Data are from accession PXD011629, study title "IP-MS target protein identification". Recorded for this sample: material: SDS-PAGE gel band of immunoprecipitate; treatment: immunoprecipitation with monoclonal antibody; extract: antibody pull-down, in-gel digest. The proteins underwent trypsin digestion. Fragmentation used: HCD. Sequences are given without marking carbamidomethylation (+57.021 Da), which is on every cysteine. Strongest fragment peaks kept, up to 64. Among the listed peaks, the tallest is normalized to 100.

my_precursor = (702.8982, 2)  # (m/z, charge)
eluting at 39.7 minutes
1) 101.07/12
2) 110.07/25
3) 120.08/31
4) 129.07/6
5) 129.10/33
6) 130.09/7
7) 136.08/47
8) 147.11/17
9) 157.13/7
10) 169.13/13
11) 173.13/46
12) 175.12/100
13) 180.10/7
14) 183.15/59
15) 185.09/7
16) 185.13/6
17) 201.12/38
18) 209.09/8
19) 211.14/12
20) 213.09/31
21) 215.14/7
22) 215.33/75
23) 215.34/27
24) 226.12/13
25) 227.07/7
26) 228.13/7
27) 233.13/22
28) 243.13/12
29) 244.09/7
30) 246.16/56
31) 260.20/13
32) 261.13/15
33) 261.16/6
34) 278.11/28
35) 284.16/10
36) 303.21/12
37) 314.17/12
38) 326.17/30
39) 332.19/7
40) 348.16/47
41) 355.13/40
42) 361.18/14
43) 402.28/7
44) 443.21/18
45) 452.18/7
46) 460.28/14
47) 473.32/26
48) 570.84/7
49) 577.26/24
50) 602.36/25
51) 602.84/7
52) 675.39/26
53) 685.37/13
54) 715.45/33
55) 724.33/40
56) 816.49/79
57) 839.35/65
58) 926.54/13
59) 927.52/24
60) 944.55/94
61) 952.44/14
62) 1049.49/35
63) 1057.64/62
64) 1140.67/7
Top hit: SLM(ox)IQTLEAVKR (99%)
Monoisotopic mass: 1403.7806 Da
Mass error: +0.9 ppm
Explained intensity: 41%
Bond coverage: 10 of 11
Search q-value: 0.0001
From protein: Small ribosomal subunit protein uS7m (MRPS7, Q9Y2R9)
Residues: 109-120
Protein's organism: Homo sapiens
Order not fixed by the main ion series: S1-L2
Labelled peaks:
101.07,imm Q
173.13,a2
175.12,y1
201.12,b2
284.16,b3-CH4SO
303.21,y2
314.17,internal LEA
348.16,b3
402.28,y3
473.32,y4
570.84,y10-CH4SO 2+
602.36,y5
602.84,y10 2+
715.45,y6
816.49,y7
926.54,y8-H2O
927.52,y8-NH3
944.55,y8
1057.64,y9
1140.67,y10-CH4SO